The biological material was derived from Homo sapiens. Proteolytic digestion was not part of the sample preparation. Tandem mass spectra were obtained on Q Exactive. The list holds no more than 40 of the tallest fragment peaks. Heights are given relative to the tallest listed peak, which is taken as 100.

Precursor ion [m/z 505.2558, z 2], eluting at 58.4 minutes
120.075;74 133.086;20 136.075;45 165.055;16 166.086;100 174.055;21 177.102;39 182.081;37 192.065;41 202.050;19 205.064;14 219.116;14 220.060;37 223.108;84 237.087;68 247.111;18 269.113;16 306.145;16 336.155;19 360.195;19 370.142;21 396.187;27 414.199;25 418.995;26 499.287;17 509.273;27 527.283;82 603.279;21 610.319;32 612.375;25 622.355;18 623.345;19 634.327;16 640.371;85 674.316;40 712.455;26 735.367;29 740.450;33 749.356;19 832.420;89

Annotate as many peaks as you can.
- 166.086: y1
- 223.108: y2
- 370.142: y3
- 527.283: b5
- 640.371: b6
- 306.145: y3-CH4SO
- 735.367: y7-CH4SO
- 832.420: y8-CH4SO
- 509.273: b5-H2O
- 622.355: b6-H2O
- 623.345: b6-NH3
- 499.287: a5
- 612.375: a6
- 414.199: int. PTNT
- 674.316: int. PTNTLM(ox)

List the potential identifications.
- LPTNTLM(ox)GF [high]

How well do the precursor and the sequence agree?
Calculated m/z 505.2548 implies an error of +2.0 ppm.